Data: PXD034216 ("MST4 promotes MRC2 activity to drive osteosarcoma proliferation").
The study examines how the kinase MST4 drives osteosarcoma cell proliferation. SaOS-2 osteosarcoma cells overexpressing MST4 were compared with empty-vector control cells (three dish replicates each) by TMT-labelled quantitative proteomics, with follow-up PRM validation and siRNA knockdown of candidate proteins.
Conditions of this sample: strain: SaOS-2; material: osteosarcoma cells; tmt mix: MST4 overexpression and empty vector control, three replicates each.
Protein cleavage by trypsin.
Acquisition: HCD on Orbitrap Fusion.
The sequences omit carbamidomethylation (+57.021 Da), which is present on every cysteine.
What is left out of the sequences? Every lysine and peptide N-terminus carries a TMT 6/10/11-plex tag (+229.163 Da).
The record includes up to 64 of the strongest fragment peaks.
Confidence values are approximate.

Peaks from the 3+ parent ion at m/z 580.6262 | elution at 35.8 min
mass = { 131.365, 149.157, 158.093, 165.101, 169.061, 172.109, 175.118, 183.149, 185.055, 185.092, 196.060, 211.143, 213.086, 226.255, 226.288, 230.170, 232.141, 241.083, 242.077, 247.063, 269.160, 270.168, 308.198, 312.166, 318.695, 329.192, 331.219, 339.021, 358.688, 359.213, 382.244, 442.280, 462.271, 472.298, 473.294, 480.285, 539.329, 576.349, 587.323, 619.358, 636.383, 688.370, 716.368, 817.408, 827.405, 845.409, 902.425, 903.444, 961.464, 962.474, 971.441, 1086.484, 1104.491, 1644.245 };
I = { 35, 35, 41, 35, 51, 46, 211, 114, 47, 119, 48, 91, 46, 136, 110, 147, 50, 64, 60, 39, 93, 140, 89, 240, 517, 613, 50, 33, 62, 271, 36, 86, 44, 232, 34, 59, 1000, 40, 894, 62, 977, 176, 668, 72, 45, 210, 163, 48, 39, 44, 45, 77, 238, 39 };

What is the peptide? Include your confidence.
1. ELDEEGSDPPLPGR (near certain, 99%)

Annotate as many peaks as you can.
| m/z | ion |
|---|---|
| 158.093 | y(1)-17 |
| 165.101 | y(3)^2+ |
| 175.118 | y(1) |
| 183.149 | internal PL-28 |
| 185.092 | internal DP-28 |
| 211.143 | internal PL |
| 213.086 | internal DP |
| 230.170 | cleaved tag |
| 232.141 | y(2) |
| 270.168 | y(5)^2+ |
| 308.198 | internal PPL |
| 312.166 | y(3)-17 |
| 318.695 | y(6)^2+ |
| 329.192 | y(3) |
| 331.219 | a(1) |
| 359.213 | b(1) |
| 442.280 | y(4) |
| 462.271 | internal PPLPG |
| 472.298 | b(2) |
| 539.329 | y(5) |
| 587.323 | b(3) |
| 619.358 | y(6)-17 |
| 636.383 | y(6) |
| 688.370 | a(4) |
| 716.368 | b(4) |
| 817.408 | a(5) |
| 827.405 | b(5)-18 |
| 845.409 | b(5) |
| 902.425 | b(6) |
| 971.441 | b(7)-18 |
| 1086.484 | b(8)-18 |
| 1104.491 | b(8) |